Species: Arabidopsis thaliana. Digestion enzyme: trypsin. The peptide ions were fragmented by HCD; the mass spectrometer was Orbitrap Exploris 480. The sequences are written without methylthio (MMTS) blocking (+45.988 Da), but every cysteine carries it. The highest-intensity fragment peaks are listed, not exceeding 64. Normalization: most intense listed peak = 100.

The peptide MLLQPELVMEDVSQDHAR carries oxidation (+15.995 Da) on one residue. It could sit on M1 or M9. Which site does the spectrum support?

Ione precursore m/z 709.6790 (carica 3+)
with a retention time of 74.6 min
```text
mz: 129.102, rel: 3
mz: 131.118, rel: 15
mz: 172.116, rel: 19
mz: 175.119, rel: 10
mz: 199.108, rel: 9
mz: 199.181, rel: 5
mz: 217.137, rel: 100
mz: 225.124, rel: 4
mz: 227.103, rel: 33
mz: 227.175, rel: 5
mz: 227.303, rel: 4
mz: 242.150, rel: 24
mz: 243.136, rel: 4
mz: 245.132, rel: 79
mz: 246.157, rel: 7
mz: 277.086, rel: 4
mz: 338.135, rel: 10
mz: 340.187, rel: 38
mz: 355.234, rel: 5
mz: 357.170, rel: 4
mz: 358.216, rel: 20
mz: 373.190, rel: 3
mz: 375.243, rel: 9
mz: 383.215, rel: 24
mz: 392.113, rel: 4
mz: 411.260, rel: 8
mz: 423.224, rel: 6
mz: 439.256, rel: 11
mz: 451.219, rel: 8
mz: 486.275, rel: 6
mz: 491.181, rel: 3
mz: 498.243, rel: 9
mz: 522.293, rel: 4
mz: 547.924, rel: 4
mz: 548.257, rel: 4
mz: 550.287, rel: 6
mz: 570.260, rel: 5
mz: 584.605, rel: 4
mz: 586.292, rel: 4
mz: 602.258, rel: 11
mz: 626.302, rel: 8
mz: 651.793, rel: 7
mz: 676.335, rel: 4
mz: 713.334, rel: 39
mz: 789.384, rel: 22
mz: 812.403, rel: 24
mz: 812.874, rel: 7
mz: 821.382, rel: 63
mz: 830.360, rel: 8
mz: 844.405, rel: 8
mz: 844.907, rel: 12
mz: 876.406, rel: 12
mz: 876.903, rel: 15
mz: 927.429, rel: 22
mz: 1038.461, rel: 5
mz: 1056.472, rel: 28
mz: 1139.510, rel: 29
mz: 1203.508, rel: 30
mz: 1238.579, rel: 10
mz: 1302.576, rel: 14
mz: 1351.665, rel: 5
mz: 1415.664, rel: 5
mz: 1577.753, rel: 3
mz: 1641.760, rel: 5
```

The modification must be on M9, not on M1, to fit b_2 at 245.132, y_14^2 at 821.382 and y_10 at 1203.508. So it is M9: MLLQPELVM[Oxidation]EDVSQDHAR.

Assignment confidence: 99%
Labelled peaks:
m/z 175.119: y_1
m/z 199.108: int. PE-28
m/z 199.181: int. LL-28
m/z 217.137: a_2
m/z 225.124: int. EL-18
m/z 227.103: int. PE
m/z 227.175: int. LL
m/z 242.150: int. LQ
m/z 243.136: int. EL
m/z 245.132: b_2
m/z 246.157: y_2
m/z 277.086: int. M[Oxidation]E
m/z 340.187: int. PEL
m/z 355.234: int. LLQ
m/z 357.170: y_6^2
m/z 358.216: b_3
m/z 383.215: y_3
m/z 392.113: int. M[Oxidation]ED
m/z 439.256: int. PELV
m/z 486.275: b_4
m/z 491.181: int. VM[Oxidation]ED
m/z 498.243: y_4
m/z 570.260: y_10-64^2
m/z 586.292: int. PELVM[Oxidation]
m/z 602.258: y_10^2
m/z 626.302: y_5
m/z 651.793: y_11^2
m/z 713.334: y_6
m/z 789.384: y_14-64^2
m/z 812.403: y_7
m/z 812.874: y_14-17^2
m/z 821.382: y_14^2
m/z 876.406: y_15-18^2
m/z 876.903: y_15-17^2
m/z 927.429: y_8
m/z 1038.461: y_9-18
m/z 1056.472: y_9
m/z 1139.510: y_10-64
m/z 1203.508: y_10
m/z 1238.579: y_11-64
m/z 1302.576: y_11
m/z 1351.665: y_12-64
m/z 1415.664: y_12
m/z 1577.753: y_14-64
m/z 1641.760: y_14